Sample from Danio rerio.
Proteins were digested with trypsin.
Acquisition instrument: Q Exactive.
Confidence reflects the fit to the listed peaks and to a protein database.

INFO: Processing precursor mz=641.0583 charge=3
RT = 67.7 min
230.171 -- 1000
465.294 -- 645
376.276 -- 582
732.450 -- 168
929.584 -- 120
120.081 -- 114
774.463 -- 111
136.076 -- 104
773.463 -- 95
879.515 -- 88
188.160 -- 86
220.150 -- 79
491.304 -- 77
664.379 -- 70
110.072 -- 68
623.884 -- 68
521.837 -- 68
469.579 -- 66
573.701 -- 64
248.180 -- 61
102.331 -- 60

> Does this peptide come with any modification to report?
The answer is yes: a TMT 6/10/11-plex tag on the N-terminus, a TMT 6/10/11-plex tag on K2 and a TMT 6/10/11-plex tag on K11.

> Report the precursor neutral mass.
Taking the proton mass 1.00728 off the m/z and then multiplying by 3 gives 1920.153 Da.

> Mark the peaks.
376.28 y_1 +K(tmt); 491.30 y_2 +D; 732.45 y_5 +GAL; 879.52 y_6 +F; 929.58 b_4; 465.29 b_4^2+; 521.84 b_5^2+ +L; 623.88 b_7^2+ +FG; 773.46 b_10^2+ +ALD; 120.08 Imm-F; 230.17 tag ion

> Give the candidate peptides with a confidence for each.
(tmt)-VK(tmt)QDLFGALDK(tmt)
Chance of being right: 99%